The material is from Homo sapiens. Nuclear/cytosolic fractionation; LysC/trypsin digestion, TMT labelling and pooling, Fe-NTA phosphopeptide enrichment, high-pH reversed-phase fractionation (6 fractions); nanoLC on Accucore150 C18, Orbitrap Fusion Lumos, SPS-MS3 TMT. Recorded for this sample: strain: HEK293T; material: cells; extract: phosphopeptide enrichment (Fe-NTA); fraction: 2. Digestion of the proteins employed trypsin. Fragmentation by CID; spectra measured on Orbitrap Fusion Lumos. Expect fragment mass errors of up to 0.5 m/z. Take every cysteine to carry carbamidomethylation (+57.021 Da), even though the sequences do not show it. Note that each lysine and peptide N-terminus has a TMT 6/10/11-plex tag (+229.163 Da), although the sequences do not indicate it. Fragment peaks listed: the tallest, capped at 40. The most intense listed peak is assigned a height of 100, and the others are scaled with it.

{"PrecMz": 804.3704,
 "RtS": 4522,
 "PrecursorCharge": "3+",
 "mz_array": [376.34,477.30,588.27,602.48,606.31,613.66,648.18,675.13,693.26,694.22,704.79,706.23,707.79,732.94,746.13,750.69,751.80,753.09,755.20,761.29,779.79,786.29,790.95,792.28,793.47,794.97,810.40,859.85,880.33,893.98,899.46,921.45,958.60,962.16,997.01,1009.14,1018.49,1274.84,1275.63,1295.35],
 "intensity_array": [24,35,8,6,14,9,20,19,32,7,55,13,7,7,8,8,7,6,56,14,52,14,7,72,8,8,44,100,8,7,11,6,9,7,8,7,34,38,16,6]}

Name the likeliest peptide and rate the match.
EDNDT[+79.9663]INDS[+79.9663]LIVSETK (99%)

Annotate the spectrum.
376.34 y1; 477.30 y2; 606.31 y3; 613.66 b8^2; 648.18 b9-H3PO4^2; 675.13 a4 or y4-H2O; 693.26 y4; 694.22 y4 13C; 704.79 b10-H3PO4^2; 707.79 y10^2; 761.29 b11-H3PO4^2; 786.29 b5-H3PO4; 792.28 y5; 793.47 y5 13C; 810.40 b11^2; 859.85 b12^2; 899.46 b6-H3PO4; 1018.49 y7 or b15^2; 1295.35 b9-H3PO4

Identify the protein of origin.
Telomere-associated protein RIF1 (RIF1, Q5UIP0), residues 1802 to 1817.

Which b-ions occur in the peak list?
b8, b11 and b12.